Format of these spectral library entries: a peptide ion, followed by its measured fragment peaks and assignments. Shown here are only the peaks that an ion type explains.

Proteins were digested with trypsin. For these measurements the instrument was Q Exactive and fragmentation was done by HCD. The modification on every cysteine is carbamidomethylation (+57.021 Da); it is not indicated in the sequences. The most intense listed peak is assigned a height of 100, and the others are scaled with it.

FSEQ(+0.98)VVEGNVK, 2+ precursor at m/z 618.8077
102.06 15 E immonium
120.08 100 F immonium
129.10 20 y(1)-H2O
130.09 11 y(1)-NH3
147.11 12 y(1)
189.09 6 int. SE-CO
199.07 6 int. SE-H2O
199.14 3 int. VV
201.12 42 int. Q(+0.98)V-CO
207.11 47 a(2)
217.08 11 int. SE
217.10 16 b(2)-H2O
229.12 5 int. Q(+0.98)V
235.11 25 b(2)
241.08 4 int. EQ(+0.98)-H2O
246.18 5 y(2)
259.09 10 int. EQ(+0.98)
301.11 5 int. EGN
340.15 4 int. EQ(+0.98)V-H2O
346.12 8 int. SEQ(+0.98)
346.14 9 b(3)-H2O
358.16 3 int. EQ(+0.98)V
360.22 4 y(3)
364.15 5 b(3)
400.18 6 int. VEGN
417.25 21 y(4)
445.19 4 int. SEQ(+0.98)V
493.19 4 b(4)
546.29 19 y(5)
645.36 29 y(6)
744.42 17 y(7)
873.47 13 y(8)
1002.51 9 y(9)
1089.54 8 y(10)
Est. probability: 99%